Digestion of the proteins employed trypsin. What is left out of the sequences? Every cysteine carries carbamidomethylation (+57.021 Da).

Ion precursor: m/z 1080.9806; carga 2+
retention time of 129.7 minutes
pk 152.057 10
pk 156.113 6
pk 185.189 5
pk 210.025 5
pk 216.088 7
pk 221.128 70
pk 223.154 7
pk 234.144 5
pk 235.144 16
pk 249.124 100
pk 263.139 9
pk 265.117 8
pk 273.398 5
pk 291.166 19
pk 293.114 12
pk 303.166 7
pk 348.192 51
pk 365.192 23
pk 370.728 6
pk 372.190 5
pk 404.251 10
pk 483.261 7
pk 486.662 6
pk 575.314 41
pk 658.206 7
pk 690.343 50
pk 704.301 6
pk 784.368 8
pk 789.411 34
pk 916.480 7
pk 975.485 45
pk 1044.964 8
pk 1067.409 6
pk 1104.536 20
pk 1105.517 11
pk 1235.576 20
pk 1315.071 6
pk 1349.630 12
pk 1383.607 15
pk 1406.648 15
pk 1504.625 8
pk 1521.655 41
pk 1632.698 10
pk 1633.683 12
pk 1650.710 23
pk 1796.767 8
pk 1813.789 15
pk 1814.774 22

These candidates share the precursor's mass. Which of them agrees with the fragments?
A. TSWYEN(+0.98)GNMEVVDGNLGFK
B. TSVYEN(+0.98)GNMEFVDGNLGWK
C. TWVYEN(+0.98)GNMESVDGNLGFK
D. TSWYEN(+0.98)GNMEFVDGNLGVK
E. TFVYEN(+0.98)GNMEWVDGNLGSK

Result: E, TFVYEN(+0.98)GNMEWVDGNLGSK.

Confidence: 0.98
Assigned peaks: 234.14 -> y2, 291.17 -> y3, 404.25 -> y4, 575.31 -> y6, 690.34 -> y7, 789.41 -> y8, 975.49 -> y9, 1104.54 -> y10, 1235.58 -> y11, 1349.63 -> y12, 1406.65 -> y13, 1521.66 -> y14, 1650.71 -> y15, 1813.79 -> y16, 249.12 -> b2, 348.19 -> b3, 1504.63 -> y14-NH3, 1632.70 -> y15-H2O, 1633.68 -> y15-NH3, 1796.77 -> y16-NH3, 221.13 -> a2, 235.14 -> int. VY-CO, 263.14 -> int. VY, 265.12 -> int. YE-CO, 293.11 -> int. YE, 372.19 -> int. NLGS